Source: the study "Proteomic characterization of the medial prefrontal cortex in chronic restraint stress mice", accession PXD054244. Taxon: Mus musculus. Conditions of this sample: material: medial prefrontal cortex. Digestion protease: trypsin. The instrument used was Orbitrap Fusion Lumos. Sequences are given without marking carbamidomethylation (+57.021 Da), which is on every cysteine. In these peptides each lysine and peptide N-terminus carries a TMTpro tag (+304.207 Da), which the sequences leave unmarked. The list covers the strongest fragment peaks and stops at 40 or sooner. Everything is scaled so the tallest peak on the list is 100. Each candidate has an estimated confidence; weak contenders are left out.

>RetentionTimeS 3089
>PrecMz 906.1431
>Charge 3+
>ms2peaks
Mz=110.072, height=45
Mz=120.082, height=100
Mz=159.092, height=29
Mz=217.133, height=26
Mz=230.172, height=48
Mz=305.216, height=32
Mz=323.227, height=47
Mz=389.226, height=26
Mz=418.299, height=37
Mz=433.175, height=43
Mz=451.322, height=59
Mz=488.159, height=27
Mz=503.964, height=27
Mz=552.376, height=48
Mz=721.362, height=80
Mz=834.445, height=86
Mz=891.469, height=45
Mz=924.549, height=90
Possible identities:
- CANALGPSPYGDWVPFQTK, good, 90%
PTMs: only the fixed ones
Formula: C112[13C]14H188N26[15N]4O34S
Mass error: +3.6 ppm
Explained intensity: 68%
Bonds covered: 6 of 18
From protein: Tyrosine-protein kinase receptor TYRO3 (Tyro3, P55144)
Position in protein: 290-308
Organism: Mus musculus
Neutral mass: 2715.407 Da
Residues whose order the peaks leave open: C1-A4, P7-V14, P15-Q17
Labelled peaks: 120.082 immonium F, 159.092 immonium W, 305.216 cleaved tag, 433.175 internal PYGD, 451.322 y(1), 552.376 y(2), 721.362 b(4), 834.445 b(5), 891.469 b(6), 924.549 y(5)